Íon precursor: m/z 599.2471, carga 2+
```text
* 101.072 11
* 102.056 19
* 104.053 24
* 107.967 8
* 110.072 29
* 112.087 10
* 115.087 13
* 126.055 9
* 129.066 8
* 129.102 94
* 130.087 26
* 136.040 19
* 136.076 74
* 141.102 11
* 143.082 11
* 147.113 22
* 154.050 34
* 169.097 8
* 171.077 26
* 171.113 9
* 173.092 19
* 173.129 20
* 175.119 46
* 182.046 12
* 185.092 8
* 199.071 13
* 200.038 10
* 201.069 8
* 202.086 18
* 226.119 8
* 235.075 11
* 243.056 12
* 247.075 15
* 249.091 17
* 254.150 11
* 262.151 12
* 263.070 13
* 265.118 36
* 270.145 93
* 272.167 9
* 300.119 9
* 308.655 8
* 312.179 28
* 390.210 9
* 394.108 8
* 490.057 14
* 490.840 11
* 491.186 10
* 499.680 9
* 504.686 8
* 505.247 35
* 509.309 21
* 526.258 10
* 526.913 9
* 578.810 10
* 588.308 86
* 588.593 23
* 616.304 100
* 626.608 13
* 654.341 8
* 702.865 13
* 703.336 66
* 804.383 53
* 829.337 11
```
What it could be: {"MDM[Oxidation]TSPEQSR": 0.70, "M[Oxidation]DMTSPEQSR": 0.25}
The fragments leave the site open.
From protein: Chromosome alignment-maintaining phosphoprotein 1 (CHAMP1, Q96JM3)
Protein positions: 671-680
Species: Homo sapiens
Annotated peaks (best match):
ion	m/z
Imm-Q	101.07
Imm-E	102.06
Imm-M	104.05
Imm-R-NH3	112.09
y1	175.12
b2	247.08
y2	262.15
y5++	308.66
y3	390.21
b3	394.11
y5	616.30
y6	703.34
y7	804.38

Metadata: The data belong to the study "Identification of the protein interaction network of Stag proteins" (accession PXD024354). Sample source (organism): Homo sapiens. Sample conditions: strain: HCT116 RAD21-mAID-mClover OsTIR1; material: chromatin-bound protein immunoprecipitate. Cleaved with trypsin. Spectrometer: Q Exactive. The peak lists were processed by MaxQuant, which moves fragments of known charge to their 1+ m/z.